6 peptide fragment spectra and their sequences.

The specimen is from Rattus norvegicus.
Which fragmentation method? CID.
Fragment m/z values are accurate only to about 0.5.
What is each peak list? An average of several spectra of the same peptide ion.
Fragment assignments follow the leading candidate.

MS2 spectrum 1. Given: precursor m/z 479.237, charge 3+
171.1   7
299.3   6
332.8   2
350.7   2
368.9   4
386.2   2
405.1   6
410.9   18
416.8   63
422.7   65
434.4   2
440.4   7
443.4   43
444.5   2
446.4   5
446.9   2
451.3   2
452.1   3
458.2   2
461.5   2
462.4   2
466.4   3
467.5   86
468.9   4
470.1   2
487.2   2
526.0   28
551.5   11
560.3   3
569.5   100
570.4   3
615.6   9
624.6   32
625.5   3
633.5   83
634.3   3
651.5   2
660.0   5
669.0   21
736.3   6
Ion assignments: b2 = 171.1 | b3 = 299.3 | y6(2+) = 368.9 | b4 = 386.2 | y11(3+) = 422.7 | b5 = 487.2 | y9(2+) = 526.0 | y10(2+) = 569.5 | y11(2+) = 633.5 | y12(2+) = 669.0 | y6 = 736.3
Shortlist:
1) VAQSTGRPEM(+15.99)STR (99%)
Formula: C56H98N20O22S

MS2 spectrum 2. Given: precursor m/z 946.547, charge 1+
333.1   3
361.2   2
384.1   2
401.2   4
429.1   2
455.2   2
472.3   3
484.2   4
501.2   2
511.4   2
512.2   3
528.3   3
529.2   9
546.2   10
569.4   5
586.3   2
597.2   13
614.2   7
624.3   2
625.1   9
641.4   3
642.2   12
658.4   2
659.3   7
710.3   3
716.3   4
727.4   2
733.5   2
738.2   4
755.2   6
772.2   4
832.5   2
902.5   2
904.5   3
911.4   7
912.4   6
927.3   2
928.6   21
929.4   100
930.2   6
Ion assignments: a3 = 333.1 | y4 = 472.3 | b5-17 = 529.2 | b5 = 546.2 | y5 = 586.3 | precursor-18 = 928.6 | precursor-17 = 929.4
Shortlist:
1) NVFNALIR (99%)
Formula: C43H71N13O11

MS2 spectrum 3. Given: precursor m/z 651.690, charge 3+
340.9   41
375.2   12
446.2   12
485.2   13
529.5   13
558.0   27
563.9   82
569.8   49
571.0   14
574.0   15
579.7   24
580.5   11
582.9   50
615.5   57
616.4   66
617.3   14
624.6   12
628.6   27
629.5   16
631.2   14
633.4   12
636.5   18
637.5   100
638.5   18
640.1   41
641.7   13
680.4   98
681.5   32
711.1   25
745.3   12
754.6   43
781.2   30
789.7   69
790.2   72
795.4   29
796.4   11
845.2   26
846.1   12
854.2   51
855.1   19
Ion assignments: y6(2+) = 340.9 | b3 = 375.2 | b4 = 446.2 | b10(2+) = 529.5 | y16(3+) = 569.8 | b11(2+) = 579.7 | y11(2+) = 582.9 | b12(2+) = 637.5 | y6 = 680.4 | y6+i = 681.5 | y13(2+) = 711.1 | y14(2+) = 754.6 | y15(2+) = 790.2 | y7 = 795.4 | y7+i = 796.4 | y16(2+) = 854.2
Shortlist:
1) VFQASKQPGNTDPPVVIR (99%)
Formula: C87H141N25O26

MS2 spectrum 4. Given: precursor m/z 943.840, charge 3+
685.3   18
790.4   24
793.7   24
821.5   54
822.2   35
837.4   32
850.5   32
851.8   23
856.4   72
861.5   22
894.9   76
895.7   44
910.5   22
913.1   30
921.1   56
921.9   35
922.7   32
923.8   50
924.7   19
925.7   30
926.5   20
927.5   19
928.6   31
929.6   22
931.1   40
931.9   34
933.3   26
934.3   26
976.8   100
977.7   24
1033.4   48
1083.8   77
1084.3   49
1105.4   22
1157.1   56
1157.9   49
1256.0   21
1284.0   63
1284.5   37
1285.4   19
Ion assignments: y14(2+) = 793.7 | y15(2+) = 822.2 | b15(2+) = 851.8 | y18(2+) = 1033.4 | y19(2+) = 1084.3 | y22(2+) = 1256.0 | y23(2+) = 1284.5
Shortlist:
1) VYGPVFTLYFGMKPTVILHGYEAVK (90%)
Formula: C138H205N29O33S

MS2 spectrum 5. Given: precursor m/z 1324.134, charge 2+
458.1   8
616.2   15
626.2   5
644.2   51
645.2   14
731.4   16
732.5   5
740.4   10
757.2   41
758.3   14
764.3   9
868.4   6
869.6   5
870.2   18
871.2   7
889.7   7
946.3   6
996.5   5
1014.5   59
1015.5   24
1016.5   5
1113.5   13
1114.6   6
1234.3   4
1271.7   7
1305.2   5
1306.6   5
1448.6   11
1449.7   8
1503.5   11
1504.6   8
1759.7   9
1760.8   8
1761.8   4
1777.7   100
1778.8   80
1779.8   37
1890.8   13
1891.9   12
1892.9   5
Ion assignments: b4 = 458.1 | a5 = 616.2 | b5-18 = 626.2 | b5 = 644.2 | b5+i = 645.2 | y6 = 731.4 | y6+i = 732.5 | b6-17 = 740.4 | b6 = 757.2 | b6+i = 758.3 | b7 = 870.2 | b7+i = 871.2 | y16(2+) = 889.7 | y17(2+) = 946.3 | y9-18 = 996.5 | y9 = 1014.5 | y9+i = 1015.5 | y10 = 1113.5 | y10+i = 1114.6 | y13 = 1448.6 | y13+i = 1449.7 | y16-18 = 1759.7 | y16-18+i = 1760.8 | y16 = 1777.7 | y16+i = 1778.8 | y17 = 1890.8 | y17+i = 1891.9
Shortlist:
1) Q(-17.03)EC(+57.02)GWLLPTMMGFVPADVELDKK (90%)
Formula: C119H183N27O35S3

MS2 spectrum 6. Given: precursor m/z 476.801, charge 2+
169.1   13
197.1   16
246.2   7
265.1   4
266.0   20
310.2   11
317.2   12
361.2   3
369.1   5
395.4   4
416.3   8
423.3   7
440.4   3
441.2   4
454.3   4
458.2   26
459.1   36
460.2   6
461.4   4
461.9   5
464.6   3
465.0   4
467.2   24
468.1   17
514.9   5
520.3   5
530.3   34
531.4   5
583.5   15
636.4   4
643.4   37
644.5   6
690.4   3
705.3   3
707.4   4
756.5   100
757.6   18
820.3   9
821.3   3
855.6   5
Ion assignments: a2 = 169.1 | b2 = 197.1 | y2 = 246.2 | y5(2+) = 266.0 | b3 = 310.2 | y3 = 317.2 | a4 = 395.4 | y4 = 416.3 | b4 = 423.3 | b5-17 = 520.3 | y5 = 530.3 | y5+i = 531.4 | b6 = 636.4 | y6 = 643.4 | y6+i = 644.5 | b7-17 = 690.4 | b7 = 707.4 | y7 = 756.5 | y7+i = 757.6 | y8 = 855.6
Shortlist:
1) PVLLNVAAR (99%)
Formula: C43H77N13O11